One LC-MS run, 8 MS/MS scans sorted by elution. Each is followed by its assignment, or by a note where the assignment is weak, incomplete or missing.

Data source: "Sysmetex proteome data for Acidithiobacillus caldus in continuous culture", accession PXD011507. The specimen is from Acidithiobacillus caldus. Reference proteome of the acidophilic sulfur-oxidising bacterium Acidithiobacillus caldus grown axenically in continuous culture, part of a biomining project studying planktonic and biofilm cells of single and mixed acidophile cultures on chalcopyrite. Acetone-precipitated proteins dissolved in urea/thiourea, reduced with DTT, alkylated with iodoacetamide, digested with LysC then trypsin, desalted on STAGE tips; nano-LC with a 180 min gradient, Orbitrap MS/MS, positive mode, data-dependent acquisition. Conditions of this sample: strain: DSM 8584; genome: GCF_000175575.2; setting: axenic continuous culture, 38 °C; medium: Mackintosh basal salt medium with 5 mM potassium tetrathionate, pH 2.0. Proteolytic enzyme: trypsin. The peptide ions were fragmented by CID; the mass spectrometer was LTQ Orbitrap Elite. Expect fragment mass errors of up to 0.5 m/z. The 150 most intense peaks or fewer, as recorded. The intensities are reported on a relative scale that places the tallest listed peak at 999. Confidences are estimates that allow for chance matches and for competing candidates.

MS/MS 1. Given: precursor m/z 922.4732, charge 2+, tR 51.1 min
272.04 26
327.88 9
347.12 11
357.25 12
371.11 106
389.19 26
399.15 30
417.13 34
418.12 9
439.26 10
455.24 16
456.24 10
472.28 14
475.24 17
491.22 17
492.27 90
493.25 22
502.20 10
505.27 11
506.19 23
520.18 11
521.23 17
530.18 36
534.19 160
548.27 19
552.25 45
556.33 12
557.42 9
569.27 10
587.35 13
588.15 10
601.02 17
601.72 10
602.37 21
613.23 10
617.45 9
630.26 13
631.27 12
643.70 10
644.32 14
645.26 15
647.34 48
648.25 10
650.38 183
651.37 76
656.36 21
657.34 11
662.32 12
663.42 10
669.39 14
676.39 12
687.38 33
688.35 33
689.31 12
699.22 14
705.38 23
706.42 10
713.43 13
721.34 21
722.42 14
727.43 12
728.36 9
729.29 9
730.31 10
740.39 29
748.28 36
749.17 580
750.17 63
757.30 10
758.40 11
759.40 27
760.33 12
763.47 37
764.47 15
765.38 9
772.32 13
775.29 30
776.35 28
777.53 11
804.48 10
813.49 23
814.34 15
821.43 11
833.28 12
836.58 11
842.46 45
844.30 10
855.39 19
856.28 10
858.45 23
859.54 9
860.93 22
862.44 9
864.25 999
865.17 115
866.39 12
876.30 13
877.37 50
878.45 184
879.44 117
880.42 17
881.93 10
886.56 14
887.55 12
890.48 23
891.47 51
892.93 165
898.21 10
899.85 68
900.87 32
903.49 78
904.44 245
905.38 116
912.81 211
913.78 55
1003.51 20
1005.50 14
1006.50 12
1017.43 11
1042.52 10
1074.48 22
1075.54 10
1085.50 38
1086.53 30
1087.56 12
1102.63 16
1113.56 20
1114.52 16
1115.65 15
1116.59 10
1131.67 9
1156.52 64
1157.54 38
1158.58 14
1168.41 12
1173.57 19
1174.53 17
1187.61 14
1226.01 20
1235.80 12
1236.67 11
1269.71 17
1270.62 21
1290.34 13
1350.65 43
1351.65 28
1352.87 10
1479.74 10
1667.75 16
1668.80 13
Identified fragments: 492.27 (y4) | 493.25 (y4 13C) | 687.38 (y6-H2O) | 705.38 (y6) | 706.42 (y6 13C) | 740.39 (b7) | 749.17 (y13²⁺) | 759.40 (y7-NH3) | 760.33 (y7-NH3 13C) | 813.49 (y14²⁺) | 864.25 (y15²⁺) | 903.49 (b8) | 912.81 (precursor-H2O²⁺) | 1085.50 (y9-NH3) | 1086.53 (y9-NH3 13C) | 1156.52 (y10-NH3) | 1157.54 (y10-NH3 13C) | 1350.65 (b12) | 1351.65 (b12 13C)
Ranked matches:
- DTEPLIAYYAGRPGYR isolated at M+2 (confident)
Modifications: none
From protein: Adenylate kinase (adk, A0A1E7YR64)

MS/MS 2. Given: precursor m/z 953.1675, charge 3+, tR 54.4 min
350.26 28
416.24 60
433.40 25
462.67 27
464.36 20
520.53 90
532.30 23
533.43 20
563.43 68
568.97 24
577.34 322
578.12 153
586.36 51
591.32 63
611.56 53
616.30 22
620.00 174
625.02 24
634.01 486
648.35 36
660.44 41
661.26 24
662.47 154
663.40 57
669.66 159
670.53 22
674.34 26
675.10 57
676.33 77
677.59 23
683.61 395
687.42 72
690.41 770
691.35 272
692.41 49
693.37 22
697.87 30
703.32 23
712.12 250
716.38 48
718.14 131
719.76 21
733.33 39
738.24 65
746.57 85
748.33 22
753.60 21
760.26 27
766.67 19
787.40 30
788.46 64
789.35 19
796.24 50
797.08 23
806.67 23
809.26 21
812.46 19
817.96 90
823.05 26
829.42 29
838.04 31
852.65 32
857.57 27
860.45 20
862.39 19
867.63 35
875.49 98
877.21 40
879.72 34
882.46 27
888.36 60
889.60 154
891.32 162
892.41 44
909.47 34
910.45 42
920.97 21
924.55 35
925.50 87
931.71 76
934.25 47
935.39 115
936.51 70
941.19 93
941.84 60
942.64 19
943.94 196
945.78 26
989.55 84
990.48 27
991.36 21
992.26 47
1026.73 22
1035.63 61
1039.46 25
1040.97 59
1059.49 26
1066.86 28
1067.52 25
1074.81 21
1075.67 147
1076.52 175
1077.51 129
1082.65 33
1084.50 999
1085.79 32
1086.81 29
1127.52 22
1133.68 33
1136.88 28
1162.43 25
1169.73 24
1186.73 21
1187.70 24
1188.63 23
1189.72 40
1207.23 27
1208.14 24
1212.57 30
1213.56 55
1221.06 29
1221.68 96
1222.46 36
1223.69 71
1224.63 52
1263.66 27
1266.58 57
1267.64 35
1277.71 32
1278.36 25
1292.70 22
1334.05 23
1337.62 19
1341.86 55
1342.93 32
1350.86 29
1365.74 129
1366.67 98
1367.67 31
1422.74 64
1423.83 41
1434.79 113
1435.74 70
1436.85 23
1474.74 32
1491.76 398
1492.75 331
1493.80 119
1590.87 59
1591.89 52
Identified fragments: 520.53 (b9²⁺) | 577.34 (b10²⁺) | 586.36 (y5) | 591.32 (b5) | 634.01 (b11²⁺) | 662.47 (a6) | 669.66 (y12²⁺) | 683.61 (b12²⁺) | 687.42 (y6) | 690.41 (b6) | 691.35 (b6 13C) | 712.12 (b13²⁺) | 718.14 (y13²⁺) | 746.57 (y14²⁺) | 788.46 (y7) | 789.35 (y7 13C) | 875.49 (y8) | 891.32 (b16²⁺) | 909.47 (y17²⁺) | 924.55 (b8) | 925.50 (b17-H2O²⁺) | 989.55 (y9) | 990.48 (y9 13C) | 1039.46 (b9) | 1076.52 (y10) | 1077.51 (y10 13C) | 1084.50 (y20²⁺) | 1223.69 (y11) | 1224.63 (y11 13C) | 1266.58 (b11) | 1267.64 (b11 13C) | 1277.71 (b24²⁺) | 1337.62 (y12) | 1365.74 (b12) | 1366.67 (b12 13C) | 1422.74 (b13) | 1423.83 (b13 13C) | 1434.79 (y13) | 1435.74 (y13 13C) | 1491.76 (y14) | 1492.75 (y14 13C) | 1590.87 (y15) | 1591.89 (y15 13C)
Ranked matches:
- RYISAVPHDNLVGPNFSNSTTGIIQR isolated at M+1 (fairly confident)
Modifications: none
From protein: Porin (BAE27_04575, A0A1E7YPG6)

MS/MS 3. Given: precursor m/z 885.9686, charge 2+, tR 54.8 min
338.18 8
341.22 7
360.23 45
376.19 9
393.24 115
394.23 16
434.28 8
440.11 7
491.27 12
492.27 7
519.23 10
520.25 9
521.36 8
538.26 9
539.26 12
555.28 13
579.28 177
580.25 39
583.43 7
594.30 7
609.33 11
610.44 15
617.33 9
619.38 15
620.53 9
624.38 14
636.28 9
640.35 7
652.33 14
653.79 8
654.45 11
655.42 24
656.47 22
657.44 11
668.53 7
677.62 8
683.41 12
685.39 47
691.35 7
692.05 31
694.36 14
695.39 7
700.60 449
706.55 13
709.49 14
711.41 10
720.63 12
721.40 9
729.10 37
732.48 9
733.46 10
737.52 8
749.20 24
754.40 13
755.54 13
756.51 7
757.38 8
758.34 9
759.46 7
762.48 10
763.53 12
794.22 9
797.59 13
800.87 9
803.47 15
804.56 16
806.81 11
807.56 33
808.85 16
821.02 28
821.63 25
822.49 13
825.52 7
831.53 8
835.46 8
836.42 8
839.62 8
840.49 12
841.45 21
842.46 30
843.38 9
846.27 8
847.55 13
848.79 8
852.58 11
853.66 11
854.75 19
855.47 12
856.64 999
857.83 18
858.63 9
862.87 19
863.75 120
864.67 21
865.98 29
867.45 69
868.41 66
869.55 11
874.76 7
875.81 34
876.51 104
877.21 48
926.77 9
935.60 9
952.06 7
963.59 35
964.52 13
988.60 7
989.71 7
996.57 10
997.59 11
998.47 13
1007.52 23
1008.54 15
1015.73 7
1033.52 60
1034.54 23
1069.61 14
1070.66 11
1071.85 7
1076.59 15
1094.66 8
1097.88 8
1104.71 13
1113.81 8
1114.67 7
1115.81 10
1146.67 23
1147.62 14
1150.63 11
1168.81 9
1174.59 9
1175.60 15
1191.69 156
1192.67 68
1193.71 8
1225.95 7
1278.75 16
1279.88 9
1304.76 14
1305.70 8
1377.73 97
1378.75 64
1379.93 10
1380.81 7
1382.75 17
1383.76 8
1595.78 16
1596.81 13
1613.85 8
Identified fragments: 393.24 (y3) | 394.23 (y3 13C) | 579.28 (y5) | 580.25 (y5 13C) | 700.60 (y12²⁺) | 807.56 (y7) | 876.51 (precursor-H2O²⁺) | 963.59 (b9) | 964.52 (b9 13C) | 1033.52 (y9) | 1034.54 (y9 13C) | 1146.67 (y10) | 1147.62 (y10 13C) | 1191.69 (b11) | 1192.67 (b11 13C) | 1377.73 (b13) | 1378.75 (b13 13C)
Ranked matches:
- AVAEPRLPELDADFAR isolated at M+1 (confident)
Modifications: none

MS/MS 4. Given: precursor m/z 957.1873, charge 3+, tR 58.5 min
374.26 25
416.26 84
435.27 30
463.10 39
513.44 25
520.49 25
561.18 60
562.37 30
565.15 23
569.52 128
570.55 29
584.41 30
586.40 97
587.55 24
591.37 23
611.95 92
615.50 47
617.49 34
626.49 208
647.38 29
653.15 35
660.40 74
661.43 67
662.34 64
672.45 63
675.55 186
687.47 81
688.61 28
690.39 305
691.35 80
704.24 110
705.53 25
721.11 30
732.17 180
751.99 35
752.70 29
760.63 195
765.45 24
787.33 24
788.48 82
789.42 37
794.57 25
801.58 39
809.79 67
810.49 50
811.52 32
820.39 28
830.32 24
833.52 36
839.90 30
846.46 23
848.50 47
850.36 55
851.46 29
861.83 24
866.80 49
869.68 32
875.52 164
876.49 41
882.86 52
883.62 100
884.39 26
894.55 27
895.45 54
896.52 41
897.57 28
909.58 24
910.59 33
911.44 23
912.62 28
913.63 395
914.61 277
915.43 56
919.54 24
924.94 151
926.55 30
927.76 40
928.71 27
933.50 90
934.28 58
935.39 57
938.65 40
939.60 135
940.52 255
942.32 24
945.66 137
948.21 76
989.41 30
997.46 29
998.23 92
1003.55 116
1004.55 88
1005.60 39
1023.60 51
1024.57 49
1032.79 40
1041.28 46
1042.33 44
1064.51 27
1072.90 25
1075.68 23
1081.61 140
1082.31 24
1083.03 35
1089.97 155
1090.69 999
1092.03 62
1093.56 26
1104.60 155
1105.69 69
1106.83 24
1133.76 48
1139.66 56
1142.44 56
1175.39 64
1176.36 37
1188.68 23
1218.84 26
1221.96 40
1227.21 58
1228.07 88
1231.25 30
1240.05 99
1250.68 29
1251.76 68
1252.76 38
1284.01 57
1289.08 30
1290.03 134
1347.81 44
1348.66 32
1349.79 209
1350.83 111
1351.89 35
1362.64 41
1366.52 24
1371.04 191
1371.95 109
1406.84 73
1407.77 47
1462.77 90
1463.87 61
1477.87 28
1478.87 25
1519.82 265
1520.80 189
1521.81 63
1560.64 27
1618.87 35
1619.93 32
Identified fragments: 374.26 (b3-NH3) | 416.26 (y3) | 569.52 (b10²⁺) | 586.40 (y5) | 587.55 (y5 13C) | 591.37 (b5) | 675.55 (b12²⁺) | 687.47 (y6) | 688.61 (y6 13C) | 690.39 (b6) | 691.35 (b6 13C) | 704.24 (b13²⁺) | 760.63 (y21³⁺ or y14²⁺) | 788.48 (y7) | 789.42 (y7 13C) | 875.52 (y8) | 876.49 (y8 13C) | 883.62 (b16²⁺) | 924.94 (b17-H2O²⁺) | 998.23 (b18²⁺) | 1003.55 (y9) | 1004.55 (y9 13C) | 1023.60 (b9) | 1081.61 (y20-H2O²⁺) | 1090.69 (y20²⁺) | 1104.60 (y10) | 1105.69 (y10 13C) | 1228.07 (b23²⁺) | 1240.05 (y23²⁺) | 1250.68 (b11) | 1251.76 (y11) | 1252.76 (y11 13C) | 1290.03 (y24²⁺) | 1349.79 (b12) | 1350.83 (b12 13C) | 1406.84 (b13) | 1407.77 (b13 13C) | 1618.87 (b15)
Ranked matches:
- KYVEAVPHVNLVGPN[+0.9840]FTQSTTGIIQR (leaning)
- KYVEAVPHVNLVGPNFTQ[+0.9840]STTGIIQR (doubtful)
- KYVEAVPHVNLVGPNFTQSTTGIIQR isolated at M+1 (doubtful)
- KYVEAVPHVN[+0.9840]LVGPNFTQSTTGIIQR (doubtful)
From protein: Porin (BAE27_10555, A0A1E7YSB3)

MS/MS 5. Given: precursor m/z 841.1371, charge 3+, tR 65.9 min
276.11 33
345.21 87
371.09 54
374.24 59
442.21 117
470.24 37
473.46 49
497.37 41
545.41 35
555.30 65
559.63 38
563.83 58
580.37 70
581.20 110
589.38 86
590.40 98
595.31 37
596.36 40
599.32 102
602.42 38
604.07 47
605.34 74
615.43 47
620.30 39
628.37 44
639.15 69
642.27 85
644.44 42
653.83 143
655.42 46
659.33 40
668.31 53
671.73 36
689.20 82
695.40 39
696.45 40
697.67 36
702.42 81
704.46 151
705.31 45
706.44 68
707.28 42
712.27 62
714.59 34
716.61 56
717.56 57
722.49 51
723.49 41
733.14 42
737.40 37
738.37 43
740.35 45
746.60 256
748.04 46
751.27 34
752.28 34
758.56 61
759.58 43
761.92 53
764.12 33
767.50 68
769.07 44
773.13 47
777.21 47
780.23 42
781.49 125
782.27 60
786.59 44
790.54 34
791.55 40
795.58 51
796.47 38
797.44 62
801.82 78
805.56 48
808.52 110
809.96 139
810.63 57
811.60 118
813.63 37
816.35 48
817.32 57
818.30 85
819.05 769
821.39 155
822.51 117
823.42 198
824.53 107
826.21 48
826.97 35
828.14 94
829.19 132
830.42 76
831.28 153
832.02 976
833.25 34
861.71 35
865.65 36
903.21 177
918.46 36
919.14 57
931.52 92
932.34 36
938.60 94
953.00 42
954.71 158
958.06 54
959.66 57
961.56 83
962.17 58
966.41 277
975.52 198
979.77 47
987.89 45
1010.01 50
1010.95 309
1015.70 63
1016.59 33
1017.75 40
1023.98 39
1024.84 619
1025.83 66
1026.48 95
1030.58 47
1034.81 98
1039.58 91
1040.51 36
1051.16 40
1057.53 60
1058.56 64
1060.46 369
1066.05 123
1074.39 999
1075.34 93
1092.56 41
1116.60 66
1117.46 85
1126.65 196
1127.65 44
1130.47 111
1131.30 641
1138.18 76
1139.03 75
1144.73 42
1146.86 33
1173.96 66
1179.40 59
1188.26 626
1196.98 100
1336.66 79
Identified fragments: 374.24 (y3) | 470.24 (b4) | 473.46 (y4) | 599.32 (b5) | 653.83 (b11²⁺) | 659.33 (y6) | 696.45 (b6) | 746.60 (b13²⁺) | 959.66 (y10) | 975.52 (b19²⁺) | 1024.84 (b20²⁺) | 1026.48 (y20²⁺) | 1030.58 (y11) | 1074.39 (b21²⁺) | 1131.30 (b22²⁺) | 1144.73 (y12) | 1188.26 (b23²⁺)
Ranked matches:
- RAIEEPLRQ[+0.9840]IVANAGGEGSVVLNK (leaning)
- RAIEEPLRQIVAN[+0.9840]AGGEGSVVLNK (doubtful)
These differ only in where the modification sits.
From protein: Chaperonin GroEL (groEL, A0A1E7YW66)

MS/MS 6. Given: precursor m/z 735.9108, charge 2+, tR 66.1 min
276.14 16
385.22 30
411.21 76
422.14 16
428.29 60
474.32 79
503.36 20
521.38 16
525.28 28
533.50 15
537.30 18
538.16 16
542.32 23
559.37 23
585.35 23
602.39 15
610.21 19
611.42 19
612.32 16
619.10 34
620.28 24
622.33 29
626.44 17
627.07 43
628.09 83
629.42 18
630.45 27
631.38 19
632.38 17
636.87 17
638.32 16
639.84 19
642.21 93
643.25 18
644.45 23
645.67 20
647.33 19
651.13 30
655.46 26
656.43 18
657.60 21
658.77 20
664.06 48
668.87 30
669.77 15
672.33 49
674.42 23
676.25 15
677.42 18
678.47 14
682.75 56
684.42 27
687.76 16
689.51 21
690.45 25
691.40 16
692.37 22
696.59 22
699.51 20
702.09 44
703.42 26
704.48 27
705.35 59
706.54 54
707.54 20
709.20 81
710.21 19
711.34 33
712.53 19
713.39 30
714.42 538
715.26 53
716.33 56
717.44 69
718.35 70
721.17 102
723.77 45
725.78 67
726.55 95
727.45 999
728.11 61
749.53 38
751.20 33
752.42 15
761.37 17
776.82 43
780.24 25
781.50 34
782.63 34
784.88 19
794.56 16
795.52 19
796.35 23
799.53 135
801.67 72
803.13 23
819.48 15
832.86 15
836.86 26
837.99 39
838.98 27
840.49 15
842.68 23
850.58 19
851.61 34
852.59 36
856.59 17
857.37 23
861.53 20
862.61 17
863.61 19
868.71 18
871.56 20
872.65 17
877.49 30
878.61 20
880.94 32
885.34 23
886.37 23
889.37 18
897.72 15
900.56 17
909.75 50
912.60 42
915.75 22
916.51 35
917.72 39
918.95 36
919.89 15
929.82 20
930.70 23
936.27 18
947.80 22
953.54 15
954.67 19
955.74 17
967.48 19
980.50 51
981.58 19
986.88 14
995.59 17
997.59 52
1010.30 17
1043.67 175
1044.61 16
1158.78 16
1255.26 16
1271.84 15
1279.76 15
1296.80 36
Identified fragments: 411.21 (b3-NH3) | 428.29 (b3) | 474.32 (y4) | 542.32 (b4-NH3) | 559.37 (b4) | 585.35 (y5-H2O) | 644.45 (a5) | 655.46 (b5-NH3) | 672.33 (b5) | 684.42 (y6-H2O) | 781.50 (y7-H2O) | 799.53 (y7) | 912.60 (y8) | 980.50 (b8-NH3) | 981.58 (b8-NH3 13C) | 997.59 (b8) | 1043.67 (y9) | 1044.61 (y9 13C) | 1296.80 (b11)
Ranked matches:
- [+43.0058]-RLDMIPVESVLR (leaning)

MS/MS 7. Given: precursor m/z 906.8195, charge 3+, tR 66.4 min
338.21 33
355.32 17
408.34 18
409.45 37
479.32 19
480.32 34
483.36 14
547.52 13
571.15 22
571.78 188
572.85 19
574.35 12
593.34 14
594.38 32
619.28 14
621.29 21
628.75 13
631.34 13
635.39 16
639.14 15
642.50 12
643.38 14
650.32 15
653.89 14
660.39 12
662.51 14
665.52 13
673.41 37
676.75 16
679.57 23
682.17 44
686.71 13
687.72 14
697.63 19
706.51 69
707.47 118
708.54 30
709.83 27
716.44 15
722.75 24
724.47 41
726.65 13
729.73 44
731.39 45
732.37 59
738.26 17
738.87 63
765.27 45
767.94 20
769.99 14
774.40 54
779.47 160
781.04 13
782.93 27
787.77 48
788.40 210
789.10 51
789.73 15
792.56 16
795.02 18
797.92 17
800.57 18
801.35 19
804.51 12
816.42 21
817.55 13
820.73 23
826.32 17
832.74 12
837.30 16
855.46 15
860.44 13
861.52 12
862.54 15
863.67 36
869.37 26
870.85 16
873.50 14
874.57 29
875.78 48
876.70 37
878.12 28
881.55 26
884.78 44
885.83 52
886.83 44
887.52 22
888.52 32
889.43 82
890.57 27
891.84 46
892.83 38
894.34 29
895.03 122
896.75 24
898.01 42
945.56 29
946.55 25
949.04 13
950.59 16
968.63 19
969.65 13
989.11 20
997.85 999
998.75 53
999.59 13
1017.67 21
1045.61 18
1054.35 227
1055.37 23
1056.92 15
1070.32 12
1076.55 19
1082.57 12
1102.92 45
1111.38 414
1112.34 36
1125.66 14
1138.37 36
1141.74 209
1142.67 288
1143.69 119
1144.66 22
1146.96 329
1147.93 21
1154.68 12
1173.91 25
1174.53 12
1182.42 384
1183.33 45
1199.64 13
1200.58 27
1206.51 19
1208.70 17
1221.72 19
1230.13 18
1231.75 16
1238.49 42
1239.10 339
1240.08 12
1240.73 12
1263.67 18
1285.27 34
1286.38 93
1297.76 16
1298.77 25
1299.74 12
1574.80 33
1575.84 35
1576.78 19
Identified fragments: 338.21 (b3-NH3) | 480.32 (b5-NH3) | 594.38 (b6-NH3) | 706.51 (b7-H2O) | 707.47 (b7-NH3) | 708.54 (b7-NH3 13C) | 724.47 (b7) | 732.37 (y11²⁺) | 788.40 (y20³⁺) | 816.42 (y6-H2O) | 817.55 (y6-H2O 13C) | 874.57 (b9-H2O) | 997.85 (y16²⁺) | 1054.35 (y17²⁺) | 1111.38 (y18²⁺) | 1146.96 (y19²⁺) | 1182.42 (y20²⁺) | 1239.10 (y21²⁺) | 1286.38 (y22-H2O²⁺)
Ranked matches:
- QLLAANLPAYQAQIQEMNLRFER isolated at M+1 (leaning)
- QLLAANLPAYQ[+0.9840]AQIQEMNLRFER (doubtful)
The 1 Da shift has two readings: isotope or deamidation.
From protein: Pilus assembly protein PilO (BAE27_14550, A0A1E7YUK2)

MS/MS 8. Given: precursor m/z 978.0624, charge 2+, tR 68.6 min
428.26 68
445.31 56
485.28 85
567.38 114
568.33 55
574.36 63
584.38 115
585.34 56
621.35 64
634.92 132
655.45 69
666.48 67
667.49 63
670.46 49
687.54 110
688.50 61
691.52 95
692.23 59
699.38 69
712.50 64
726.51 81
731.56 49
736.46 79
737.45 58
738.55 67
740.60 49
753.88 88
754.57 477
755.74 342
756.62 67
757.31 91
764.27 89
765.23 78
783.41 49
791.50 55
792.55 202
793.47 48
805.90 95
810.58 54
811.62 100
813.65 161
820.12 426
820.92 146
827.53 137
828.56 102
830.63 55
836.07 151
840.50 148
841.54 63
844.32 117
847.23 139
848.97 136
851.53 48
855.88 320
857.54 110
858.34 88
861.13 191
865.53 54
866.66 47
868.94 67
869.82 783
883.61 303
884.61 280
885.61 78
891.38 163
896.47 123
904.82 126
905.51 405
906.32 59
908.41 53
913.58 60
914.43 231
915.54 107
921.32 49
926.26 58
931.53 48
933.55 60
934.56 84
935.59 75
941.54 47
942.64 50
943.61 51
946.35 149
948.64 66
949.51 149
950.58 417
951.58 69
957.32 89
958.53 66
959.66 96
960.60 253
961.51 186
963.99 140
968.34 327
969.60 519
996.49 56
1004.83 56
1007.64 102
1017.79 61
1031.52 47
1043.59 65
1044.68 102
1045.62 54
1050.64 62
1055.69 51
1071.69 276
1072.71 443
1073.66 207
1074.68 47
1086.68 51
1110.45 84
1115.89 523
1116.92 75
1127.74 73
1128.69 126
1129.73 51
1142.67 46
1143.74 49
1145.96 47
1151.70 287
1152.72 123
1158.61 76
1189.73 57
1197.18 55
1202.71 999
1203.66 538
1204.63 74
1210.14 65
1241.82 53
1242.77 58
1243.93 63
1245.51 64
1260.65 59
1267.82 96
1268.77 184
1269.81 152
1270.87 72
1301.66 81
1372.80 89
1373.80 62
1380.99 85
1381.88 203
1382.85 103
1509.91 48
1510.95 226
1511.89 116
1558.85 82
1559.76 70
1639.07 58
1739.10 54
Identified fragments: 445.31 (y4) | 574.36 (y5) | 670.46 (y6-NH3) | 687.54 (y6) | 688.50 (y6 13C) | 810.58 (b7-H2O) | 811.62 (b7-NH3) | 820.12 (b14²⁺) | 857.54 (y15²⁺) | 865.53 (y8-H2O) | 869.82 (b15²⁺) | 883.61 (y8) | 914.43 (y16²⁺) | 941.54 (b8-H2O) | 942.64 (b8-NH3) | 959.66 (b8) | 1055.69 (b9-NH3) | 1072.71 (b9) | 1073.66 (b9 13C) | 1127.74 (y10) | 1151.70 (b10-H2O) | 1242.77 (y11) | 1268.77 (b11) | 1269.81 (b11 13C) | 1381.88 (b12) | 1382.85 (b12 13C) | 1510.95 (b13) | 1639.07 (b14)
Ranked matches:
- KISN[+0.9840]IRDMLPVLEQVAK (leaning)